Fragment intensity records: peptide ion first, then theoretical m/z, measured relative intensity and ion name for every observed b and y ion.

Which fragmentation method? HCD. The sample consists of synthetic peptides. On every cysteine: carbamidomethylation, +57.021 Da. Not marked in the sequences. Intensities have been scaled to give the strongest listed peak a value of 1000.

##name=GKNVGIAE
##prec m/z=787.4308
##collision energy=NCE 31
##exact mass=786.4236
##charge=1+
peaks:
[186.124, 700] b(2); [219.098, 290] y(2); [300.167, 340] b(3); [399.235, 810] b(4); [456.257, 400] b(5);
[488.271, 250] y(5); [569.341, 1000] b(6); [640.378, 410] b(7)

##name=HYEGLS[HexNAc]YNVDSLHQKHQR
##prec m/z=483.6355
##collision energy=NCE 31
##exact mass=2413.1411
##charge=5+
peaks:
[175.119, 240] y(1); [301.130, 330] b(2); [303.178, 90] y(2); [417.228, 230] y(6)++; [440.236, 360] y(3);
[473.770, 70] y(7)++; [487.194, 340] b(4); [517.286, 400] y(8)++; [527.230, 50] b(7)++; [568.331, 250] y(4);
[574.800, 950] y(9)++; [600.278, 420] b(5); [624.334, 560] y(10)++; [681.355, 1000] y(11)++; [696.390, 300] y(5);
[762.887, 180] y(12)++; [833.449, 180] y(6)

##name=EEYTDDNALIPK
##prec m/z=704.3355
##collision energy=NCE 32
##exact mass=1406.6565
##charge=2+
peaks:
[147.113, 110] y(1); [244.166, 1000] y(2); [259.092, 260] b(2); [357.250, 140] y(3); [422.156, 20] b(3);
[470.334, 30] y(4); [541.371, 20] y(5); [655.414, 30] y(6); [770.441, 60] y(7); [885.468, 130] y(8);
[938.337, 20] b(8); [986.515, 140] y(9); [1149.579, 60] y(10)

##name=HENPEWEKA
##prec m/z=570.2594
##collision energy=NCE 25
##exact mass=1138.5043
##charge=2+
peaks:
[218.150, 350] y(2); [267.109, 470] b(2); [347.193, 140] y(3); [381.152, 210] b(3); [397.167, 30] b(6)++;
[525.736, 50] b(8)++; [533.272, 130] y(4); [607.247, 290] b(5); [759.367, 260] y(6); [793.326, 340] b(6);
[873.410, 440] y(7); [922.369, 1000] b(7); [1002.453, 280] y(8)